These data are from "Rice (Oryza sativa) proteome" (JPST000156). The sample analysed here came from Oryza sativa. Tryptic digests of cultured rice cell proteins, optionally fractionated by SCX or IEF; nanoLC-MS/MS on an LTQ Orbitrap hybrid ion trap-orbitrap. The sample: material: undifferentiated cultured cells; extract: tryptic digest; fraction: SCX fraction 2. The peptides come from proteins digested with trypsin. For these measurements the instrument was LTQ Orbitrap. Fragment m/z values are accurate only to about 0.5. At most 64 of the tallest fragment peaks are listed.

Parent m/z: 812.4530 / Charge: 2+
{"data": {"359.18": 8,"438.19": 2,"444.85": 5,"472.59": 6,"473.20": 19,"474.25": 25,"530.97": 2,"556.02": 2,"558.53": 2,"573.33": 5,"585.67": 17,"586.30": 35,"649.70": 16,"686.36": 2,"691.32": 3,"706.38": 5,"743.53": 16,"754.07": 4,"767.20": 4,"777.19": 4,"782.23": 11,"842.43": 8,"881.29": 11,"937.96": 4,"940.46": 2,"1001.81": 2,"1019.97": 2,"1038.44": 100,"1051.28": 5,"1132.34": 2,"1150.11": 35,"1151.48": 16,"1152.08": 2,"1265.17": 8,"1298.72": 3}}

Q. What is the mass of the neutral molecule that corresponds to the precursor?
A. Evaluating 2 × (m/z − 1.00728) gives 1622.891 Da.

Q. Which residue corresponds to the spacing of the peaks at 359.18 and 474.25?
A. The residue mass of aspartate (D) is 115.03, which matches the gap of 115.07.

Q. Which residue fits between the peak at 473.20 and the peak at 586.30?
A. The match is leucine or isoleucine (L/I): gap 113.10, residue mass 113.08.

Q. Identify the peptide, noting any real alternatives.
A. {"(-17.03)-QTIFLPVVGLVDPDK": "confident"}

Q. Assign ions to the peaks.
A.
1038.44: y10
586.30: b5
474.25: y4
473.20: b4
743.53: y7
1151.48: y11
649.70: y12 2+
881.29: b8
782.23: b7
359.18: y3
842.43: y8
706.38: y13 2+
573.33: y5
1298.72: y12
686.36: y6

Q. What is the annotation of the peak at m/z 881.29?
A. Peak at m/z 881.29, assigned b8: the first 8 residues (QTIFLPVV), charge 1+.